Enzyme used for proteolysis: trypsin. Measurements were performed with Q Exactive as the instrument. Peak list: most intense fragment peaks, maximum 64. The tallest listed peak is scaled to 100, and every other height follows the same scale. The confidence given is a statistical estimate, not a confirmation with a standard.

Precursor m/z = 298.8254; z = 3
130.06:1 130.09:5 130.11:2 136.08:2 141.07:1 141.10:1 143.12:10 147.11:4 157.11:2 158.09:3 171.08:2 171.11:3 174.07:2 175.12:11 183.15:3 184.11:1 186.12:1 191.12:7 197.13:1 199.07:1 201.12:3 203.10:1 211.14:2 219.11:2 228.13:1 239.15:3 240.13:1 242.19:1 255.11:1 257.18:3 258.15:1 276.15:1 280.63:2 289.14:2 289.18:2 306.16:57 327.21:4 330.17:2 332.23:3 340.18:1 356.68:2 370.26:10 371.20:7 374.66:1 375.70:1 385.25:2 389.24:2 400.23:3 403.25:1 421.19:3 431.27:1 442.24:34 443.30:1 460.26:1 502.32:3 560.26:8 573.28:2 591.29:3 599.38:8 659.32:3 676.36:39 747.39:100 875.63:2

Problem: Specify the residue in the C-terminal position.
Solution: Arginine (R)

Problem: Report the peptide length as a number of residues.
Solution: Its length is 7 residues.

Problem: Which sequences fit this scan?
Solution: FAVRDMR, probability 0.99

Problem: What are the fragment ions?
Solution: 175.12: y_1, 306.16: y_2, 421.19: y_3, 676.36: y_5, 747.39: y_6, 219.11: b_2, 157.11: y_1-H2O, 158.09: y_1-NH3, 289.14: y_2-NH3, 560.26: y_4-NH3, 280.63: y_4-NH3(2+), 659.32: y_5-NH3, 330.17: y_5-NH3(2+), 191.12: a_2, 143.12: AV-CO internal, 171.11: AV internal, 327.21: AVR internal, 371.20: VRD internal, 442.24: AVRD internal